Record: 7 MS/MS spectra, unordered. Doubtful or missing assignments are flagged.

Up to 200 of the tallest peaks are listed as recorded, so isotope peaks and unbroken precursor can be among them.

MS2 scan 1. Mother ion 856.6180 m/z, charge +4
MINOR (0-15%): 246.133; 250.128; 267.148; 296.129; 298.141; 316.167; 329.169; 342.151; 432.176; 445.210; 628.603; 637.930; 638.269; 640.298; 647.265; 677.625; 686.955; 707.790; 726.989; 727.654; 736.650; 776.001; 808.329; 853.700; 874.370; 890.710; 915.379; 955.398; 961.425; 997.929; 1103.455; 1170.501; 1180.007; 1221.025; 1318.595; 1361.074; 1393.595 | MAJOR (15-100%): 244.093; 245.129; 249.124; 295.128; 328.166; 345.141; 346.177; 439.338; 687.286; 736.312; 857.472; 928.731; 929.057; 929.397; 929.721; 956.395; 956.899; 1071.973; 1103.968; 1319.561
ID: FPAESDKDALEDHM[Oxidation]DGHFFFSTQDPFTFE (probable)
Molecular formula: C155H207N35O52S
Cleavages seen: 11 of 28
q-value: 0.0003
Precursor neutral mass: 3422.443 Da
Labelled peaks:
y2	295.128
int PFT-H2O	328.166
b2	245.129
int PFT	346.177
b24+++ 2nd isotope	929.397
b17++ isotope	956.899
b24+++ isotope	929.057
b17++	956.395
b18+++ isotope	687.286
int TQD	345.141
b24+++	928.731
b4	445.210
b19++	1103.455
b17+++	637.930
b3	316.167
b6	647.265
b9	961.425
int PAE	298.141
b12	1318.595
b18+++	686.955
b17+++ isotope	638.269
y2 isotope	296.129
int STQD	432.176
y5	640.298
int PFT-H2O isotope	329.169
b2 isotope	246.133

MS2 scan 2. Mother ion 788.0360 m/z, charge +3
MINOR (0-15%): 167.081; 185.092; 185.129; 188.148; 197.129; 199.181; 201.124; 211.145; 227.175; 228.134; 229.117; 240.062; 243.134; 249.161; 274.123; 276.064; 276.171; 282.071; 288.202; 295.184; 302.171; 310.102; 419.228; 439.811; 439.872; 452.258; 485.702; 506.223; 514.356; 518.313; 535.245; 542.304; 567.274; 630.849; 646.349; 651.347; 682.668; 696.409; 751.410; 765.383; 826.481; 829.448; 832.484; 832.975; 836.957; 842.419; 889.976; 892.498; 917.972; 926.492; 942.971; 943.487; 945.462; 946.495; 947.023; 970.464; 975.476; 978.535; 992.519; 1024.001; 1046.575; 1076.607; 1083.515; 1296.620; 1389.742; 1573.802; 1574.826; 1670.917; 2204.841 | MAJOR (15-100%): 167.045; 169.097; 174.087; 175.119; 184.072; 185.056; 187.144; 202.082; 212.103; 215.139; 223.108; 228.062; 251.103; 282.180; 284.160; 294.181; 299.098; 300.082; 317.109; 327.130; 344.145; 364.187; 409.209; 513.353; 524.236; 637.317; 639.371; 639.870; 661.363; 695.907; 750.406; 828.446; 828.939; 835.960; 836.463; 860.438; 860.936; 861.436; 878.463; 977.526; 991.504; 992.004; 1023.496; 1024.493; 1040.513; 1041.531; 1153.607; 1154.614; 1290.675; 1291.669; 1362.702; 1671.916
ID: NSDPNDPNREM[Oxidation]VVQLLDDFK (secure)
Molecular formula: C99H156N28O37S
Cleavages seen: 12 of 19
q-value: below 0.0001
Precursor neutral mass: 2361.086 Da
Labelled peaks:
y2	294.181
b2	202.082
b2-NH3	185.056
y17-CH4SO++	991.504
int DPN	327.130
y14++	860.438
y14-CH4SO++	828.446
y14++ 2nd isotope	861.436
y14++ isotope	860.936
y5	637.317
y3	409.209
y4	524.236
y17-CH4SO++ isotope	992.004
a2	174.087
y17++	1023.496
y7	878.463
b2-H2O	184.072
y6	750.406
b3	317.109
b3-H2O	299.098
y17++ 2nd isotope	1024.493
int LDD	344.145
y8	977.526
b3-NH3	300.082
y17++ isotope	1024.001
y6 isotope	751.410
y8 isotope	978.535
y2-H2O	276.171
y2 isotope	295.184
y4-H2O	506.223
y9	1076.607
y17+++	682.668
y15++	917.972

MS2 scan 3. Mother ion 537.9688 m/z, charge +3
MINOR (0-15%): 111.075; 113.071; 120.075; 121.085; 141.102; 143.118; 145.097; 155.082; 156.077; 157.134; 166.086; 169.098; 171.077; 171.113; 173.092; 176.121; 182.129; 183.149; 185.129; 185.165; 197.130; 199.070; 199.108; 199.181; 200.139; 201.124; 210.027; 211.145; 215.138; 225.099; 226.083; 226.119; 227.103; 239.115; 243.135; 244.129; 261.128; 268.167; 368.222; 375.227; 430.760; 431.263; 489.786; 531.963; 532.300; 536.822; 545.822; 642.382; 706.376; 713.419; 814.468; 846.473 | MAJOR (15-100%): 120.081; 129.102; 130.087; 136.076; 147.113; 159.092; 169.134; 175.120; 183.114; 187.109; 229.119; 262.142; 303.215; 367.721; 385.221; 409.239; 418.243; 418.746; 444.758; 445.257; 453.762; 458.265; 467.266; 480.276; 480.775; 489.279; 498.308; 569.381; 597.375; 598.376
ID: RLDLVHTAALM[Oxidation]LDK (secure)
Molecular formula: C70H122N20O21S
Cleavages seen: 11 of 13
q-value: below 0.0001
Precursor neutral mass: 1610.885 Da
Labelled peaks:
b5	597.375
y1-H2O	129.102
b3	385.221
b9++	489.279
b4	498.308
y1	147.113
b6++	367.721
y1-NH3	130.087
b5 isotope	598.376
b8-H2O++	444.758
b7++	418.243
a5	569.381
b7-H2O++	409.239
b7++ isotope	418.746
y2	262.142
b8++	453.762
y4-CH4SO	458.265
b9-NH3++	480.775
int LD	229.119
b8-H2O++ isotope	445.257
b9-H2O++	480.276
precursor-NH3+++	532.300
b6++ isotope	368.222
y8-CH4SO	814.468
b10++	545.822
int AL-CO	157.134
y6-CH4SO	642.382
y6	706.376
y7-CH4SO	713.419
y3	375.227
int HT	239.115
int LD-CO	201.124
precursor-H2O+++	531.963
int TA	173.092
y2-H2O	244.129
int LM[Oxidation]	261.128
int AL	185.129
int TA-CO	145.097
int TA-H2O	155.082

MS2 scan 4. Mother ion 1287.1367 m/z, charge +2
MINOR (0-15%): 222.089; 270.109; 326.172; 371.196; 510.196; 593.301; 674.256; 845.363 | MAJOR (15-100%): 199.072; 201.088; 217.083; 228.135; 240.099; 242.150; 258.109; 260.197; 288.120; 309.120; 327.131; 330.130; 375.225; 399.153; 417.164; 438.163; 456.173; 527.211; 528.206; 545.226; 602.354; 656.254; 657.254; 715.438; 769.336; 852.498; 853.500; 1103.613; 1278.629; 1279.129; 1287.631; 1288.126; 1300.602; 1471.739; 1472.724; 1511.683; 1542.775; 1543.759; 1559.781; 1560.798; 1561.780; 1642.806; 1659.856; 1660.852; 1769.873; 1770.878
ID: EQSEAELQVAQQENHHLNLDLK (probable)
Molecular formula: C108H173N33O40
Cleavages seen: 10 of 21
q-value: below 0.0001
Precursor neutral mass: 2572.259 Da
Labelled peaks:
int SEA	288.120
b5-H2O	527.211
b4-H2O	456.173
int SE	217.083
y7	852.498
b2-H2O	240.099
int EA	201.088
b6-H2O	656.254
y13	1559.781
b2	258.109
b3-H2O	327.131
y2	260.197
int SEAE	417.164
y7 isotope	853.500
int SE-H2O	199.072
precursor-NH3++	1278.629
y6	715.438
y5	602.354
int LQ	242.150
precursor-NH3++ isotope	1279.129
y12-NH3	1471.739
int QV	228.135
b6-H2O isotope	657.254
b7-H2O	769.336
y9	1103.613
int EAE	330.130
b5	545.226
y3	375.225
y13-NH3	1542.775
b6	674.256
int SEA-H2O	270.109
int ELQ	371.196

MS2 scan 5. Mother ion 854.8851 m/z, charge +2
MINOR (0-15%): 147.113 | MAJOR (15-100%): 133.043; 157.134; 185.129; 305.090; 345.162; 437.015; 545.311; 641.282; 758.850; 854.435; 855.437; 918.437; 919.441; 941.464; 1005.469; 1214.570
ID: LAC[Carbamidomethyl]SGSQSPEM[Oxidation]GQNVK (probable)
Molecular formula: C67H113N21O27S2
Cleavages seen: 6 of 15
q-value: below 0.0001
Precursor neutral mass: 1707.756 Da
Labelled peaks:
y8-CH4SO	854.435
y8	918.437
imm. C(cam)	133.043
y8-CH4SO isotope	855.437
y5	545.311
y9	1005.469
y8 isotope	919.441
b3	345.162
y9-CH4SO	941.464
a2	157.134
int C[Carbamidomethyl]SG	305.090
b2	185.129
y1	147.113

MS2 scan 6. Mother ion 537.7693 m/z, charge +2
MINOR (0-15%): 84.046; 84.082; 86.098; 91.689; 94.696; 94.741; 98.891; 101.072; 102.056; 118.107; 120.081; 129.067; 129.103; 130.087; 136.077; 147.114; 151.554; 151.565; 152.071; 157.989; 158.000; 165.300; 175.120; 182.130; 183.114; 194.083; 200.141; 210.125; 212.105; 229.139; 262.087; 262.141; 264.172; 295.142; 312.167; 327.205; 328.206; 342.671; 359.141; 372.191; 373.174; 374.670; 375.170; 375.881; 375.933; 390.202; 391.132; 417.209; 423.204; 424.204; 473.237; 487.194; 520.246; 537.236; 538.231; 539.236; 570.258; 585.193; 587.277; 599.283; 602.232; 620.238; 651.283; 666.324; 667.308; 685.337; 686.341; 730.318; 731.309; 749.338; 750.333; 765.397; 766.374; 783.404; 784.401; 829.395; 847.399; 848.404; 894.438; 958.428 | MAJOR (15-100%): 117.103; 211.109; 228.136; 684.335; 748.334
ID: VQVPNM[Oxidation]QDK (secure)
Molecular formula: C44H75N13O16S
Cleavages seen: 6 of 8
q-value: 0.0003
Precursor neutral mass: 1073.524 Da
Labelled peaks:
b2	228.136
y6-CH4SO	684.335
y6	748.334
b2-NH3	211.109
a2	200.141
y7-CH4SO	783.404
y7	847.399
y6++	374.670
y6-CH4SO isotope	685.337
y6 isotope	749.338
b2 isotope	229.139
int PNM[Oxidation]QD	602.232
int PN	212.105
b3	327.205
y5	651.283
y4-CH4SO	473.237
int PNM[Oxidation]	359.141
y1-H2O	129.103
y7-CH4SO isotope	784.401
imm. K-NH3	84.082
y6++ isotope	375.170
imm. Q	101.072
y1	147.114
y3	390.202
imm. Q-NH3	84.046
y7 isotope	848.404
y2	262.141
y6-NH3	731.309
y6-CH4SO++	342.671
y6-H2O	730.318
b2-H2O	210.125
y6-CH4SO 2nd isotope	686.341
y3-H2O	372.191
y7++	424.204
int M[Oxidation]QD	391.132
int NM[Oxidation]	262.087
y7-H2O	829.395
y3-NH3	373.174
y8-NH3	958.428
y1-NH3	130.087
b3 isotope	328.206

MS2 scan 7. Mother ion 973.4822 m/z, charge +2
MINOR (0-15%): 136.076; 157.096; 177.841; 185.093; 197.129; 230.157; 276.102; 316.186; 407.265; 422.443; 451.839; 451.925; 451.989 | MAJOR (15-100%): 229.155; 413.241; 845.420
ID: SPSSSVGSPPVLYM[Oxidation]QPSPL (uncertain)
Precursor neutral mass: 1944.950 Da
Labelled peaks:
y2	229.155
y4	413.241
y3	316.186
b2	185.093
y2 isotope	230.157
int PPVL	407.265
int M[Oxidation]Q	276.102
int PV	197.129
a2	157.096
imm. Y	136.076

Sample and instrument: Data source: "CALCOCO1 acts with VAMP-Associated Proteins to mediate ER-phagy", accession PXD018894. Sampled organism(s): Homo sapiens. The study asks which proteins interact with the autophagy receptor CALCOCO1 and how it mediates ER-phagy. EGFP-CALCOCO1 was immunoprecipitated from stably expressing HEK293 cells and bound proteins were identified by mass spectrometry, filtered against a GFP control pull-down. Recorded for this sample: strain: Flp-In T-REx HEK293; material: cell lysate; genotype: stable expression of EGFP-CALCOCO1; treatment: bait: EGFP-CALCOCO1; extract: GFP immunoprecipitate. Cleaved with trypsin. Instrument = Q Exactive; fragmentation = HCD.